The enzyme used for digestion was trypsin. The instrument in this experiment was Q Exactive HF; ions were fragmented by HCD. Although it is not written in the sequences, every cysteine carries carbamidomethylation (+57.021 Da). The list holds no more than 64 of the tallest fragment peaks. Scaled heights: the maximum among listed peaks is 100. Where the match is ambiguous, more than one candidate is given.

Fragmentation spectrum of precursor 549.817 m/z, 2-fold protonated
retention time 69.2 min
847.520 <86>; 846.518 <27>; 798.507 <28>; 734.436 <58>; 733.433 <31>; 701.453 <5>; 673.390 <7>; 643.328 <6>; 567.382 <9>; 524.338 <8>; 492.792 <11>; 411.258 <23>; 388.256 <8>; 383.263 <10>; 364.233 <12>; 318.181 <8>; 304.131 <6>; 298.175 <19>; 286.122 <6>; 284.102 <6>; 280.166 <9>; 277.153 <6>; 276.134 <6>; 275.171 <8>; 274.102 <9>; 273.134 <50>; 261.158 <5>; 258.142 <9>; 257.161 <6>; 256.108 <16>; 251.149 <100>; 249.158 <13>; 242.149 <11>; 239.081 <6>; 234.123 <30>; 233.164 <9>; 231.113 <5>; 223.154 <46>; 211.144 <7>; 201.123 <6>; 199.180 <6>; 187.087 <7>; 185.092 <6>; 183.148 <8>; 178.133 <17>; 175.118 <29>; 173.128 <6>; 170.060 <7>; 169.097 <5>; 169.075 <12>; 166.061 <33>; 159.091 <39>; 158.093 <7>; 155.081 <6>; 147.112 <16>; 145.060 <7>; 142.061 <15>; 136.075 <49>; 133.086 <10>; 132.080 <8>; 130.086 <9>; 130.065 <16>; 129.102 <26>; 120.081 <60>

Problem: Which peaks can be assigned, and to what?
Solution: 129.10: y1-H2O, 130.09: y1-NH3, 147.11: y1, 159.09: imm. W, 257.16: y2-H2O, 258.14: y2-NH3, 273.13: a2, 275.17: y2, 284.10: b2-NH3, 388.26: y3, 492.79: y8^2+, 701.45: y6, 798.51: y7

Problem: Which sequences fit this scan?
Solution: NWPSLLIQK (prob. 99%)